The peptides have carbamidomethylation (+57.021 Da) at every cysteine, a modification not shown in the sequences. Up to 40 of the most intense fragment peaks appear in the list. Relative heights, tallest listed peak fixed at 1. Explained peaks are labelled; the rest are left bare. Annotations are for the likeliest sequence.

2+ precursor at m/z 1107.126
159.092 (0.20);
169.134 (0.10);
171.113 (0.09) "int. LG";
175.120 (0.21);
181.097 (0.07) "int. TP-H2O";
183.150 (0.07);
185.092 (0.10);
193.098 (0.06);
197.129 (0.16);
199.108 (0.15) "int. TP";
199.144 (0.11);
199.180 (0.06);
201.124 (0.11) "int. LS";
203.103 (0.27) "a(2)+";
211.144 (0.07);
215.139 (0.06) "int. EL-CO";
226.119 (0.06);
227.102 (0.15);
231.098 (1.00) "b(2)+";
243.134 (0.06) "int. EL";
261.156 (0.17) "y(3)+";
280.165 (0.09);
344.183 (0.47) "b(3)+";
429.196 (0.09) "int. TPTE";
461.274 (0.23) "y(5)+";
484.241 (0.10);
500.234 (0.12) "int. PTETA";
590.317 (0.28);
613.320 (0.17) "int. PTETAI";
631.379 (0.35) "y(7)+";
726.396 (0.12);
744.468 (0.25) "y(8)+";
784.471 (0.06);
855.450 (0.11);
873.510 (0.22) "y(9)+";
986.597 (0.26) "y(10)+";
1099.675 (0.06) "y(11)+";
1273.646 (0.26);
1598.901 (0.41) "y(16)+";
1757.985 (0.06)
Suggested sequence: TELLGTPTETAILELGLSLGGK
Certainty: 45%
Other contenders: TEILGTPTETAILELGLSLGGK - 45%
Mass alone cannot separate the I and L versions.
Observed mass: 2212.237 Da

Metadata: This sample is of Arabidopsis thaliana origin. Experimental condition: strain: Col-0; material: roots; treatment: naphthyl acetic acid; dose: 5 µM; time: 3 days after treatment (17 days growth); medium: 0.3x Murashige and Skoog, 1% sucrose, liquid; extract: anti-GFP co-immunoprecipitation of crosslinked microsomes. Digestion: trypsin. MS used: Q Exactive.